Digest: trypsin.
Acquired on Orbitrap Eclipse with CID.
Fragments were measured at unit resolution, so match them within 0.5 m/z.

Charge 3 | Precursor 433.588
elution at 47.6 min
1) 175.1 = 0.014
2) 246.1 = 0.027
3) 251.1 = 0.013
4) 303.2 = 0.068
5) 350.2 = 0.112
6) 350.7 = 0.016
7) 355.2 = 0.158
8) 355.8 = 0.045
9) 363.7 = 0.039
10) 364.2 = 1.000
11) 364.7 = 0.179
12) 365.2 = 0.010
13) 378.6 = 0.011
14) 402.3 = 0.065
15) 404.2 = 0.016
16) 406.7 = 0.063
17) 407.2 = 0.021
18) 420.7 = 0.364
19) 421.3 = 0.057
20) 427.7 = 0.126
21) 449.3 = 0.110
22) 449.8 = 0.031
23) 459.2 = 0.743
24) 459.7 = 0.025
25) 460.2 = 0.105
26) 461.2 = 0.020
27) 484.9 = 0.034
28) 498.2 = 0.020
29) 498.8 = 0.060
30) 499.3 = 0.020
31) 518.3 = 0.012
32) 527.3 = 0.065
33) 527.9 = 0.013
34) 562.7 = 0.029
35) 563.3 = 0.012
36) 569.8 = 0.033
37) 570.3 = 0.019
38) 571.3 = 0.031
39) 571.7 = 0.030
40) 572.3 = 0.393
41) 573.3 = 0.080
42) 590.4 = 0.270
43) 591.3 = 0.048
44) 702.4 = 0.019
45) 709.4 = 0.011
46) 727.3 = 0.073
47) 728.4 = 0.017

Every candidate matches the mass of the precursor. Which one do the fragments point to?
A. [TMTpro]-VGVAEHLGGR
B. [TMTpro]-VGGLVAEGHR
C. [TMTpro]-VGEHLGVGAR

Chosen: C ([TMTpro]-VGEHLGVGAR). A count of matched b and y ions gives 6 for A, 6 for B and 18 for C.

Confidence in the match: very strong, 99%
Fragment assignments:
m/z 246.1: y2
m/z 303.2: y3
m/z 355.2: y7^2
m/z 364.2: b4^2
m/z 402.3: y4
m/z 420.7: b5^2
m/z 427.7: precursor-H2O^3
m/z 449.3: b6^2
m/z 459.2: y5
m/z 498.8: b7^2
m/z 527.3: b8^2
m/z 562.7: b9^2
m/z 572.3: y6
m/z 573.3: y6 13C
m/z 590.4: b3
m/z 591.3: b3 13C
m/z 709.4: y7
m/z 727.3: b4
m/z 728.4: b4 13C